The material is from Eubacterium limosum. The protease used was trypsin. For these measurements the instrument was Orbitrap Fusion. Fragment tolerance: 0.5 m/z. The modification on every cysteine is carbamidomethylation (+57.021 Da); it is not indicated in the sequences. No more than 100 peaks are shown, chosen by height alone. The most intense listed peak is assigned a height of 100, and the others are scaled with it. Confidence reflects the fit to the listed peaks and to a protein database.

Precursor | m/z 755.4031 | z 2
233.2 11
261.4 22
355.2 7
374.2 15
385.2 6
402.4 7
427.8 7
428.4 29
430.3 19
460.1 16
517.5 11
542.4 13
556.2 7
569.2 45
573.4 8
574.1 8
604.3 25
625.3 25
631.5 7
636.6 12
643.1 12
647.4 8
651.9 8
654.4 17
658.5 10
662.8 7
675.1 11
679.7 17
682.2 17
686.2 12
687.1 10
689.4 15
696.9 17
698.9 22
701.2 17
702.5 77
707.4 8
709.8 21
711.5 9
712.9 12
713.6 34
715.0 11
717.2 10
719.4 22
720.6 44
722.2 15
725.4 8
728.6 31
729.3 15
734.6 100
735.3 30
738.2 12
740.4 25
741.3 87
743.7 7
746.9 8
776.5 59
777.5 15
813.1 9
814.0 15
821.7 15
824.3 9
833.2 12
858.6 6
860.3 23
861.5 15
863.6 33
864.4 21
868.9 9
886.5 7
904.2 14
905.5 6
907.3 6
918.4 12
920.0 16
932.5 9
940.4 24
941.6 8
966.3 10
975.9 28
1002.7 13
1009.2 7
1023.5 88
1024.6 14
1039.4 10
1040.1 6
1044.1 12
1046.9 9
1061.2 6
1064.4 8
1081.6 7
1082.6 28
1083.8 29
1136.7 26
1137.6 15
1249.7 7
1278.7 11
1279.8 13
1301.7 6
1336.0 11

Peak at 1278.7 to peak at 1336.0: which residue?
The distance between the peaks is 57.3, which fits the residue mass of glycine (G), 57.0.

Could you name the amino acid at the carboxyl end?
Arginine, R.

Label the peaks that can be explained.
* 428.4 = y4
* 542.4 = y5 +N
* 776.5 = y7 +PH
* 863.6 = y8 +S
* 1023.5 = y9 +C
* 1136.7 = y10 +L
* 569.2 = y10^2
* 1249.7 = y11 +I
* 698.9 = y12^2 +F
* 261.4 = b2 +LF
* 374.2 = b3 +I
* 647.4 = b5 +LC
* 734.6 = b6 +S
* 1082.6 = b9 +PHN
* 1278.7 = b11 +PV
* 1336.0 = b12 +G
* 233.2 = a2
* 777.5 = y7 isotope
* 864.4 = y8 isotope
* 1024.6 = y9 isotope
* 1137.6 = y10 isotope

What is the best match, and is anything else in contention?
1. LFILCSPHNPVGR - almost certain

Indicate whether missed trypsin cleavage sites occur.
It has none.

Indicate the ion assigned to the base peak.
Identity of m/z 734.6: b6 - the first 6 residues (LFILCS), charge 1+.